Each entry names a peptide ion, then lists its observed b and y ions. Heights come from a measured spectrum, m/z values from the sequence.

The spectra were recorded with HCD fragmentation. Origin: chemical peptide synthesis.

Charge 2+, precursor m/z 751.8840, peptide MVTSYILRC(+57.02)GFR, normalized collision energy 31
(175.119, 999) y1
(231.116, 829) b2
(332.164, 260) b3
(379.209, 150) y3
(539.240, 400) y4
(542.790, 70) y8^2+
(582.259, 130) b5
(586.306, 170) y9^2+
(636.830, 470) y10^2+
(686.364, 130) y11^2+
(695.341, 170) y5
(808.427, 110) b7
(921.509, 100) y7
(964.528, 210) b8
(1171.604, 110) y9
(1181.581, 90) b10
(1328.649, 460) b11

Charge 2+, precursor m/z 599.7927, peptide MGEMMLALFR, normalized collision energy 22
(175.119, 140) y1
(189.069, 290) b2
(318.112, 819) b3
(322.187, 340) y2
(435.271, 400) y3
(441.240, 40) y7^2+
(449.152, 390) b4
(505.762, 100) y8^2+
(506.309, 829) y4
(534.272, 30) y9^2+
(580.193, 320) b5
(619.393, 999) y5
(693.277, 260) b6
(750.433, 869) y6
(764.314, 170) b7
(877.398, 120) b8
(881.474, 649) y7
(1010.516, 180) y8
(1024.466, 50) b9
(1067.538, 559) y9

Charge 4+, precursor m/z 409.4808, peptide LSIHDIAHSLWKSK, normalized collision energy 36
(147.113, 629) y1
(201.123, 669) b2
(234.145, 999) y2
(362.240, 490) y3
(441.239, 200) y11^3+
(443.251, 220) y7^2+
(451.266, 60) b4
(478.769, 170) y8^2+
(548.319, 669) y4
(566.293, 420) b5
(592.825, 70) y10^2+
(637.338, 509) b11^2+
(661.403, 220) y5
(748.435, 709) y6
(885.494, 220) y7
(956.531, 180) y8
(1069.615, 60) y9
(1184.642, 80) y10

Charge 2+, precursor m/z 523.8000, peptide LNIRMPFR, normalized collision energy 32
(175.119, 999) y1
(228.134, 460) b2
(249.163, 20) b4^2+
(314.684, 30) b5^2+
(341.218, 60) b3
(353.694, 40) y5^2+
(410.237, 140) y6^2+
(419.240, 320) y3
(467.258, 80) y7^2+
(497.319, 200) b4
(550.281, 430) y4
(628.360, 160) b5
(706.382, 30) y5
(872.481, 490) b7

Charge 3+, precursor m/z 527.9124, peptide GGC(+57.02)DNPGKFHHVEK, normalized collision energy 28
(115.050, 333) b2
(147.113, 293) y1
(256.645, 93) y4^2+
(275.081, 226) b3
(276.155, 120) y2
(390.108, 107) b4
(398.709, 80) y6^2+
(504.151, 93) b5
(512.283, 133) y4
(535.727, 107) b10^2+
(539.793, 733) y9^2+
(596.815, 466) y10^2+
(604.257, 173) b11^2+
(653.791, 146) b12^2+
(654.328, 999) y11^2+
(718.312, 546) b13^2+
(734.344, 679) y12^2+

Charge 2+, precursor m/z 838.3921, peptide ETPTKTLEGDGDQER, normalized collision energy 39
(175.119, 649) y1
(231.098, 30) b2
(304.162, 240) y2
(432.220, 829) y3
(547.247, 20) y4
(604.269, 999) y5
(624.297, 30) y11^2+
(719.295, 70) y6
(723.347, 20) y13^2+
(776.317, 609) y7
(905.360, 410) y8
(1018.444, 480) y9
(1119.491, 759) y10
(1244.564, 20) b12
(1247.586, 130) y11
(1348.634, 100) y12
(1445.687, 80) y13

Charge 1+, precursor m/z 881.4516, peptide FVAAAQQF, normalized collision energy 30
(166.086, 270) y1
(247.144, 480) b2
(294.145, 739) y2
(318.181, 999) b3
(389.218, 769) b4
(422.203, 160) y3
(460.255, 440) b5
(588.314, 360) b6
(635.315, 120) y6
(716.373, 120) b7

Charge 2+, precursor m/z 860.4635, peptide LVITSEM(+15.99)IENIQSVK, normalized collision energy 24
(147.113, 291) y1
(213.160, 999) b2
(326.244, 416) b3
(333.213, 624) y3
(427.292, 250) b4
(461.272, 458) y4
(574.356, 166) y5
(647.321, 208) y11^2+
(688.399, 250) y6
(697.845, 375) y12^2+
(754.387, 833) y13^2+
(790.401, 250) b7
(817.441, 749) y7
(903.486, 291) b8
(930.525, 250) y8
(1077.561, 541) y9
(1206.604, 458) y10
(1259.655, 333) b11
(1293.635, 874) y11
(1394.683, 708) y12
(1507.767, 416) y13

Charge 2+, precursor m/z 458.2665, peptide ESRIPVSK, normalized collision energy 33
(147.113, 799) y1
(217.082, 31) b2
(234.145, 999) y2
(243.637, 46) b4^2+
(292.164, 430) b5^2+
(333.213, 46) y3
(373.183, 476) b3
(393.745, 184) y7^2+
(430.266, 169) y4
(486.267, 891) b4
(543.350, 46) y5
(583.320, 138) b5
(682.388, 968) b6
(699.451, 31) y6
(769.420, 430) b7

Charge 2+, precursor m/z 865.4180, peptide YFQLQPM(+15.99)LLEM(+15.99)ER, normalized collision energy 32
(175.119, 83) y1
(304.162, 33) y2
(311.139, 400) b2
(439.198, 999) b3
(451.197, 83) y3
(525.752, 200) y8^2+
(552.282, 216) b4
(580.240, 133) y4
(680.340, 67) b5
(693.324, 117) y5
(806.408, 83) y6
(953.443, 33) y7
(1050.496, 999) y8
(1178.554, 166) y9
(1291.638, 133) y10
(1419.697, 17) y11

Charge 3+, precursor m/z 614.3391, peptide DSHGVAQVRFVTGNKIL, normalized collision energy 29
(132.102, 354) y1
(245.186, 516) y2
(340.125, 483) b3
(373.281, 129) y3
(397.147, 419) b4
(475.744, 161) b9^2+
(496.215, 354) b5
(549.278, 322) b10^2+
(567.252, 129) b6
(598.812, 548) b11^2+
(649.336, 516) b12^2+
(677.847, 580) b13^2+
(734.868, 967) b14^2+
(751.446, 419) y14^2+
(794.379, 64) b8
(798.916, 999) b15^2+
(855.458, 129) b16^2+